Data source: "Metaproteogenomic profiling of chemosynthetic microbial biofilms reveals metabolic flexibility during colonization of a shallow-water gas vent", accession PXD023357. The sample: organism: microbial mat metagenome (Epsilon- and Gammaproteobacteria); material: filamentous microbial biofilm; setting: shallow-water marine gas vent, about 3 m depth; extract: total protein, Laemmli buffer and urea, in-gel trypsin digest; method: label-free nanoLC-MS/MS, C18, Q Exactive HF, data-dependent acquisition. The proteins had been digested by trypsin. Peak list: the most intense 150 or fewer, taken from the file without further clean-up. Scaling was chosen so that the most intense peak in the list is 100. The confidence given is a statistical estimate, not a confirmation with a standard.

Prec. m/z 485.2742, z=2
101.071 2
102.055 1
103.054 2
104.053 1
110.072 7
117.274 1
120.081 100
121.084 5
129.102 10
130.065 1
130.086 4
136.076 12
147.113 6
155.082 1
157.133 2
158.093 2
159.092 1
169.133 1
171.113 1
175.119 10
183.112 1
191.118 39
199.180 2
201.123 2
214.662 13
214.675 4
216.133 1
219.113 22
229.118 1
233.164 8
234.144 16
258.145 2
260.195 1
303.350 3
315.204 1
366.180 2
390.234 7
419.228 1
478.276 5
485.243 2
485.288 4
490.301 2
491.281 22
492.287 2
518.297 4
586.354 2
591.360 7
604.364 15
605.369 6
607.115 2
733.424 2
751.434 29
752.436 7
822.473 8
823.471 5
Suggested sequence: FAFLTGVSK
Confidence: very strong, 99%
Calculated mass: 968.5331 Da | Bonds covered: 7 of 8 | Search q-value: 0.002 | Neutral mass: 968.534 Da | Stretches of unproven order: G6-V7
Fragment assignments: 120.081 [imm. F], 121.084 [imm. F iso1], 129.102 [y1-H2O], 130.086 [y1-NH3], 147.113 [y1], 191.118 [a2], 216.133 [y2-H2O], 219.113 [b2], 234.144 [y2], 258.145 [internal-TGV], 315.204 [y3-H2O], 366.180 [b3], 390.234 [y4], 419.228 [internal-FLTG], 491.281 [y5], 492.287 [y5 iso1], 586.354 [y6-H2O], 604.364 [y6], 605.369 [y6 iso1], 733.424 [y7-H2O], 751.434 [y7], 752.436 [y7 iso1], 822.473 [y8], 823.471 [y8 iso1]